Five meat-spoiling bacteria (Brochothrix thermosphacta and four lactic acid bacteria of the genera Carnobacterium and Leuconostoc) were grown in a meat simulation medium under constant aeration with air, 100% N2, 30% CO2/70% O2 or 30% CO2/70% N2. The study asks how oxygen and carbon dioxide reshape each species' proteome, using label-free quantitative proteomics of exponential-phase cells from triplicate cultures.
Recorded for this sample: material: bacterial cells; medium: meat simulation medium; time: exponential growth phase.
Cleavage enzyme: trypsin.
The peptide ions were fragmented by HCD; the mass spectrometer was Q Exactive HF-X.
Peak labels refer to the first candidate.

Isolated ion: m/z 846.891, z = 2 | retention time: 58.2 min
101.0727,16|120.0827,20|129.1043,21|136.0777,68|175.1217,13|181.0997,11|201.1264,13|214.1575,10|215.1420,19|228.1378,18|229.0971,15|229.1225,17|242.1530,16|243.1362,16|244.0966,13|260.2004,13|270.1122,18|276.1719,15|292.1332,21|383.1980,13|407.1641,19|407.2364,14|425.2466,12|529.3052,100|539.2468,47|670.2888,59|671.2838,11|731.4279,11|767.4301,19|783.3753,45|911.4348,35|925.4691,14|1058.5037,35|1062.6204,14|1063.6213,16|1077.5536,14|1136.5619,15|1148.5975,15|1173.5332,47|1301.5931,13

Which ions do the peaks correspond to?
y1: 175.12
y4: 539.25
y5: 670.29
y6: 783.38
y7: 911.43
y8: 1058.50
y9: 1173.53
y10: 1301.59
b2: 229.12
a2: 201.13
int QI-CO: 214.16
int QI: 242.15
int QD: 244.10
int YQ: 292.13
int DYQ: 407.16
Imm-Q: 101.07
Imm-F: 120.08
Imm-Y: 136.08

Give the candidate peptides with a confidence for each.
LDYQDFQIMGC(+57.02)FR (high, 99%)

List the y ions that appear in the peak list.
y1, y4, y5, y6, y7, y8, y9 and y10.